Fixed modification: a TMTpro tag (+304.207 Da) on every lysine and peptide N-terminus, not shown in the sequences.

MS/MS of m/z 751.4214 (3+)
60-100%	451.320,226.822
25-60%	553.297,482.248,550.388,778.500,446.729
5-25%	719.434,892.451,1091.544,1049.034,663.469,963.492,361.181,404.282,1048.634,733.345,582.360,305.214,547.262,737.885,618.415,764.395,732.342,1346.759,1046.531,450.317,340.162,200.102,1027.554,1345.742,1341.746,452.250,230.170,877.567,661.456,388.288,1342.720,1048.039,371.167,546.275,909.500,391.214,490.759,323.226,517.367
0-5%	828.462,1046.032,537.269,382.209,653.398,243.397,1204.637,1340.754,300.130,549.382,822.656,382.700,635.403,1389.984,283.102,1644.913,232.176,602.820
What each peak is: y1 = 451.320, y2 = 550.388, y3 = 663.469, y4 = 778.500, y5 = 877.567, y7 = 1048.634, b1 = 452.250, b2 = 553.297, b5 = 764.395, b6 = 892.451, b7 = 963.492, b8 = 1091.544, b9 = 1204.637, b8-CH4SO = 1027.554, internal QA = 200.102, internal PGGQ = 340.162, cleaved tag = 305.214
ID: M[Oxidation]TPGGQAQIGNVDLVK [high, 99%]
PTMs: oxidation on M1 | Elemental formula: C85[13C]14H168N22[15N]4O30S | Theoretical neutral mass: 2251.2491 Da | Backbone bonds with an ion: 12 of 15 | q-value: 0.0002

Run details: Proteins were proteolysed with trypsin. Spectrometer: Orbitrap Fusion Lumos.